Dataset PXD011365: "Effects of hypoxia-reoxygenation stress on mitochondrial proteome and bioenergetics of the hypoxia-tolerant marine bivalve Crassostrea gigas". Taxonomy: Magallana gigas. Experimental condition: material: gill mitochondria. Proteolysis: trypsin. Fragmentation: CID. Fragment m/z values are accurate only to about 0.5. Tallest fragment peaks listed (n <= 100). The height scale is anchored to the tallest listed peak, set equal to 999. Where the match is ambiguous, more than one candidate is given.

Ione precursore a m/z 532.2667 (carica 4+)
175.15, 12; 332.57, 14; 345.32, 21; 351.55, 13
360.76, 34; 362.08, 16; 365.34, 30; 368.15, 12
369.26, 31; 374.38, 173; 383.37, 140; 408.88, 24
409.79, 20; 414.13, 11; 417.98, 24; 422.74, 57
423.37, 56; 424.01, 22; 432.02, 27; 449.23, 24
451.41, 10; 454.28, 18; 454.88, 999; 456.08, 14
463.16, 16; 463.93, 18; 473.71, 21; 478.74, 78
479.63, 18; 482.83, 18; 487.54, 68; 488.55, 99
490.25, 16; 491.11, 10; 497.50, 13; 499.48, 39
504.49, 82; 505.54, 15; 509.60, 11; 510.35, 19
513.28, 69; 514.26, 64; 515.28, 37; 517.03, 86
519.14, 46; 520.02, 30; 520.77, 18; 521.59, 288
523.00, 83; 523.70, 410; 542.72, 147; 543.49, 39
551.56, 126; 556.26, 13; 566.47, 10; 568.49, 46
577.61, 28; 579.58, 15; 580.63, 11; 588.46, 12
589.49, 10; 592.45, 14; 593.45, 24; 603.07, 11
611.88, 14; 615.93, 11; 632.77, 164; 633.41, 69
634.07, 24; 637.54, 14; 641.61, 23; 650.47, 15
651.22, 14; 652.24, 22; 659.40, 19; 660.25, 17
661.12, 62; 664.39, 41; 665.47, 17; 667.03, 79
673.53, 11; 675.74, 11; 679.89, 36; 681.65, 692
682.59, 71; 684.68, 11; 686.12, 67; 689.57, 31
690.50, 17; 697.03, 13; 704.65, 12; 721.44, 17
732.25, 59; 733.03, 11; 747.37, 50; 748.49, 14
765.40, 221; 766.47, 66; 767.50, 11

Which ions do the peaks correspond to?
374.38 = b7-H2O++, 383.37 = b7++, 454.88 = y11+++, 488.55 = y12+++, 504.49 = b9-H2O++, 513.28 = b9++, 542.72 = y9-H2O++ or y9-NH3++, 551.56 = y9++, 664.39 = b6, 665.47 = b6 isotope, 681.65 = y11++, 747.37 = b7-H2O, 748.49 = b7-H2O isotope, 765.40 = b7, 766.47 = b7 isotope

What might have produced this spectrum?
1. AGSRYETPYQQGVTHYLR: firm